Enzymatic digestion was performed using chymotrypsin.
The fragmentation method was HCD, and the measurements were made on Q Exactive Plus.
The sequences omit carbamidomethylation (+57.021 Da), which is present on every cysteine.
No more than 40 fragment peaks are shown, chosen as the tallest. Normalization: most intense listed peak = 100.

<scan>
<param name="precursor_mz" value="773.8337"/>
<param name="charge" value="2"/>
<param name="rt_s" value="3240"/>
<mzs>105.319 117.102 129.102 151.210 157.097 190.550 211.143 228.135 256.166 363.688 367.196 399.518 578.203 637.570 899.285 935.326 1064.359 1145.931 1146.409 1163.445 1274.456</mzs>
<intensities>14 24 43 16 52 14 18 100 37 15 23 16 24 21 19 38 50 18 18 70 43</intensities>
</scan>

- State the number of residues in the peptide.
  It contains 13 residues.

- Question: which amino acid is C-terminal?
  F (phenylalanine).

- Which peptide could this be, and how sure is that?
  GVVQVENENHCDF (almost certain)

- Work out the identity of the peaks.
  * 129.102 = a2
* 157.097 = b2
* 228.135 = int(VQ)
* 256.166 = b3
* 367.196 = b4-NH3
* 578.203 = y4
* 935.326 = y7
* 1146.409 = y9-NH3
* 1163.445 = y9

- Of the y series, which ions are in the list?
  y4, y7 and y9.

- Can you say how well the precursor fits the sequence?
  m/z (calc) = 773.8332; error = +0.7 ppm.